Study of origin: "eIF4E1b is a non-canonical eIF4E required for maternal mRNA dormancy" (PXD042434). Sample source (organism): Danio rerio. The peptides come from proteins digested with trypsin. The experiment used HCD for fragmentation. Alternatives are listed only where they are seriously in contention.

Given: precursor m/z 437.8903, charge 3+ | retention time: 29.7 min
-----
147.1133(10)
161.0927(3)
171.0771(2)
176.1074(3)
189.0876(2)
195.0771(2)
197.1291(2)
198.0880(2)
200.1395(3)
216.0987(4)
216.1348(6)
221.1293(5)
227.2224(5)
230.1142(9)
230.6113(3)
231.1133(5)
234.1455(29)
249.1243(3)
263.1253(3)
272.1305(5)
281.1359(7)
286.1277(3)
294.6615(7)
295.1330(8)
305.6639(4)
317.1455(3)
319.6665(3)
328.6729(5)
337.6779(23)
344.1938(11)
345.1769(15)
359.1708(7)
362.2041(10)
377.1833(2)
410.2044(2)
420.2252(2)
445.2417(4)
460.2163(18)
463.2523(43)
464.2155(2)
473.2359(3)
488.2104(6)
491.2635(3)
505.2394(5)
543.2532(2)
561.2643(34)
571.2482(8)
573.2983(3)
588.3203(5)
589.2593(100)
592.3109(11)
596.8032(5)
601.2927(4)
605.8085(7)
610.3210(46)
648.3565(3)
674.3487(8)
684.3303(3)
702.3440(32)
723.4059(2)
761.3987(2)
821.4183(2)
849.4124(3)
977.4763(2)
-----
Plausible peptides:
* TSRDEIFTQSK: 0.99
Chemical formula: C55H90N16O21; Calculated mass: 1310.6466 Da; Backbone bonds with an ion: 9 of 10; Source protein: Myosin-10 isoform X1 (myh10, A0A8M3BA62); Residues: 1707-1717; Organism: Danio rerio; Neutral mass: 1310.649 Da
Fragment annotation: 147.1133: y1; 161.0927: a2; 171.0771: b2-H2O; 189.0876: b2; 198.0880: int. QS-H2O; 216.0987: int. QS; 216.1348: y2-H2O; 221.1293: int. FT-CO; 230.1142: int. TQ; 230.6113: b4++; 231.1133: int. FT-H2O; 234.1455: y2; 249.1243: int. FT; 286.1277: b5-H2O++; 295.1330: b5++; 305.6639: y5++; 317.1455: int. TQS; 344.1938: y3-H2O; 345.1769: y3-NH3; 359.1708: int. SRD; 362.2041: y3; 377.1833: int. FTQ; 445.2417: y4-H2O; 460.2163: b4; 463.2523: y4; 464.2155: int. FTQS; 488.2104: int. SRDE; 561.2643: a5; 571.2482: b5-H2O; 589.2593: b5; 592.3109: y5-H2O; 596.8032: y10-H2O++; 605.8085: y10++; 610.3210: y5; 674.3487: a6; 684.3303: b6-H2O; 702.3440: b6; 723.4059: y6; 821.4183: a7; 849.4124: b7